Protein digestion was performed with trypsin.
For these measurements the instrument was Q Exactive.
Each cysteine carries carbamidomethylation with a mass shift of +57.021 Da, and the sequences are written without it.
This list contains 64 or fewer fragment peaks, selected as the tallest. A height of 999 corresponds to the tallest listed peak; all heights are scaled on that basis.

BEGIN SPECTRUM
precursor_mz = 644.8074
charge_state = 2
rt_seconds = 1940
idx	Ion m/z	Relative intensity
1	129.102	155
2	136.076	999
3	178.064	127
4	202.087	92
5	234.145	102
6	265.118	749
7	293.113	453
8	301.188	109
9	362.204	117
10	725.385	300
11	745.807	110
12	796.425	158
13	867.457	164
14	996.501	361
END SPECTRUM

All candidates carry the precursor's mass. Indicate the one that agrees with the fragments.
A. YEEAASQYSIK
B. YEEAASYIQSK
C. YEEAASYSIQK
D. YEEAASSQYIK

The answer is B, YEEAASYIQSK.

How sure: 99%
Annotated peaks: Imm-Y 136.08, a2+ 265.12, b2+ 293.11, y9+ 996.50, y6+ 725.39, y8+ 867.46, y7+ 796.43, y1-H2O+ 129.10, y3+ 362.20, y2+ 234.15